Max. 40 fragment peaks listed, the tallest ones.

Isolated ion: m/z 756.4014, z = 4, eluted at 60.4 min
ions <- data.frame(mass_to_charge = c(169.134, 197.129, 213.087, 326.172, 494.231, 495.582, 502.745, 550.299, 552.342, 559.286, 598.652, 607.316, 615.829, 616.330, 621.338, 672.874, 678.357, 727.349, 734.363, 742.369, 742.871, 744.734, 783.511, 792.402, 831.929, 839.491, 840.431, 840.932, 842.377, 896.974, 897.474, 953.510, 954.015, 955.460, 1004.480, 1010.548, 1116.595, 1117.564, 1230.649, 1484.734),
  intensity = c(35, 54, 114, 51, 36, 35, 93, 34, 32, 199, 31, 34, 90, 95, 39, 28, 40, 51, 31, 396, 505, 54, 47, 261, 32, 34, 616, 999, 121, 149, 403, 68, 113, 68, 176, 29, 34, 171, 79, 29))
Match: HIADLAGNPDLILPVPAFNVIN[+0.9840]GGSHAGNK
Est. probability: 90%
PTMs: deamidation on N22 | Molecular formula: C135H212N38O41 | Mass error: +3.1 ppm | Intensity explained: 86% | Backbone bonds with an ion: 12 of 29 | Taxon: Homo sapiens | Order not fixed by the main ion series: H1-L5, P9-D10, P14-V15, P16-V20, G23-K30
Peak labels: [(840.932, "y(17) 2+ iso1"), (840.431, "y(17) 2+"), (742.871, "y(15) 2+ iso1"), (742.369, "y(15) 2+"), (792.402, "b(8)"), (559.286, "b(11) 2+"), (1004.480, "b(10)"), (1117.564, "b(11)"), (896.974, "y(18) 2+"), (842.377, "y(9)"), (213.087, "internal PD"), (954.015, "y(19) 2+ iso1"), (616.330, "b(12) 2+ iso1"), (502.745, "b(10) 2+"), (615.829, "b(12) 2+"), (1230.649, "b(12)"), (955.460, "y(10)"), (953.510, "y(19) 2+"), (197.129, "internal PV"), (326.172, "internal PDL"), (727.349, "y(8)"), (678.357, "b(7)"), (621.338, "b(6)"), (494.231, "b(10)-NH3 2+"), (169.134, "internal PV-CO"), (550.299, "b(5)"), (607.316, "b(12)-NH3 2+"), (552.342, "internal PDLIL")]

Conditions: Sample: Homo sapiens. Conditions of this sample: clinical group: histologically normal; time: adult; material: heart; extract: SDS-PAGE gel protein fractionation; method: gel fractionation, LTQ Orbitrap Velos; fraction: 11. Protease for the digest: trypsin. Peptides were fragmented with HCD.